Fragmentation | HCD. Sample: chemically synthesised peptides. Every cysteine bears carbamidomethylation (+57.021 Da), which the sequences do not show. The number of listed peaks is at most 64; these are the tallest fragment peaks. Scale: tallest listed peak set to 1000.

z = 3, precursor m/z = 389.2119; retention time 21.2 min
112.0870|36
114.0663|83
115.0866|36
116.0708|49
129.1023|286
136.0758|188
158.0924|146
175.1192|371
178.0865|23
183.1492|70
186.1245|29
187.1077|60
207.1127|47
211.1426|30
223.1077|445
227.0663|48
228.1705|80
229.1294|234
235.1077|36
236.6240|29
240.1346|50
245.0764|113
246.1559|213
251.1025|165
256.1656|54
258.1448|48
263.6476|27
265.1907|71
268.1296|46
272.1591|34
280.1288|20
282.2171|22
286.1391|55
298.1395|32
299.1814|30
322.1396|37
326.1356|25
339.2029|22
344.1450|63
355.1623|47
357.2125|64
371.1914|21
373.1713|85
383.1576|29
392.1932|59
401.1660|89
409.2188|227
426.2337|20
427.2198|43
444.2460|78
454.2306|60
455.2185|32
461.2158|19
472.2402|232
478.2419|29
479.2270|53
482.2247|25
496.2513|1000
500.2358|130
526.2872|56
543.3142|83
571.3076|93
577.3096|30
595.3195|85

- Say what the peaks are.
  175.12: y1 +R
246.16: y2 +A
409.22: y3 +Y
496.25: y4 +S
595.32: y5 +V
228.17: b2 +VK
357.21: b3 +E
472.24: b4 +D
236.62: b4^2+
571.31: b5 +V
158.09: y1-NH3
229.13: y2-NH3
392.19: y3-NH3
478.24: y4-H2O
479.23: y4-NH3
577.31: y5-H2O
461.22: y8-NH3^2+
211.14: b2-NH3
339.20: b3-H2O
454.23: b4-H2O
455.22: b4-NH3
444.25: a4
543.31: a5
187.11: internal VS
207.11: internal YA-CO
223.11: internal SY-CO
227.07: internal ED-H2O
235.11: internal YA
240.13: internal KE-H2O
245.08: internal ED
251.10: internal SY
258.14: internal KE
322.14: internal SYA
326.14: internal EDV-H2O
344.15: internal EDV
355.16: internal KED-H2O
373.17: internal KED
112.09: imm R-NH3
136.08: imm Y

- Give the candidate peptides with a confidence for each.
  VKEDVVSYAR
Confidence in the match: 0.98

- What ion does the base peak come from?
  The ion y4 gives the peak at m/z 496.2513; it corresponds to the last 4 residues (SYAR), charge 1+.